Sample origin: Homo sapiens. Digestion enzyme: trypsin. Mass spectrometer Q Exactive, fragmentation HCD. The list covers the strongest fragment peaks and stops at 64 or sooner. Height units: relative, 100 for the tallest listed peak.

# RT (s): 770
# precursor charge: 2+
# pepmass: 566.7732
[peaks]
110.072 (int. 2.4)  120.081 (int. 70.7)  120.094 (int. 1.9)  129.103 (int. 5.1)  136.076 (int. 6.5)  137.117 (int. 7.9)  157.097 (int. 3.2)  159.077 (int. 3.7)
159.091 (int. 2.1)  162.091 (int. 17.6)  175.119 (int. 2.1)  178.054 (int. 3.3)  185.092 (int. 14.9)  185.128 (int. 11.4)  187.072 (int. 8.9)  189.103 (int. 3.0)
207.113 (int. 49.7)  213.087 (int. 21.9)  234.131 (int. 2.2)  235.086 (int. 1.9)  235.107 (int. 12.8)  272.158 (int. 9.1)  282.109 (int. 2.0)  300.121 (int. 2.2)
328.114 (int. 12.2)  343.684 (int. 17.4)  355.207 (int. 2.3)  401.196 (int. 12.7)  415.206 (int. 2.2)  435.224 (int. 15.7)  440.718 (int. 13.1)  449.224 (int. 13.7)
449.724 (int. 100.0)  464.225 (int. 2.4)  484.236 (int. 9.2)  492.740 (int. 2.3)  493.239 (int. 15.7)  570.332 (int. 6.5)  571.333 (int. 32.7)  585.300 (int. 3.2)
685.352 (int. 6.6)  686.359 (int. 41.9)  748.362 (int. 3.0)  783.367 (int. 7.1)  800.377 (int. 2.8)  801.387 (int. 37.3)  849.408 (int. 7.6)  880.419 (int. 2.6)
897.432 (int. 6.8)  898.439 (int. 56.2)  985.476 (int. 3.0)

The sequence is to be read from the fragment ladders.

Converting the precursor at m/z 566.7732 (2+) to neutral mass gives 1131.532 Da.

y series read C-terminus first; origin at water plus a proton (19.018):
y1 185.128: +166.110 = R(+10.01)
y2 272.158: +87.030 = S
y3 435.224: +163.066 = Y
y4 571.333: +136.109 = K(+8.01)
y5 686.359: +115.026 = D
y6 801.387: +115.028 = D
y7 898.439: +97.052 = P
y8 985.476: +87.037 = S
Last y ion to MH+: 147.06 = F

Assigned peptide FSPDDK(+8.01)YSR(+10.01), theoretical mass 1131.532 Da.

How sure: secure, 99%
Explained peaks:
Imm-F	120.081
Imm-Y	136.076
internal SP-CO	157.097
internal SP	185.092
y1	185.128
a2	207.113
internal PD	213.087
b2	235.107
y2	272.158
internal SPD-H2O	282.109
internal SPD	300.121
internal PDD	328.114
y5^2	343.684
y6^2	401.196
internal DK(+8.01)Y	415.206
y3	435.224
y7-H2O^2	440.718
y7^2	449.724
internal PDDK(+8.01)	464.225
y8-H2O^2	484.236
y8^2	493.239
y4	571.333
y5	686.359
y6-H2O	783.367
y6	801.387
y7-H2O	880.419
y7	898.439
y8	985.476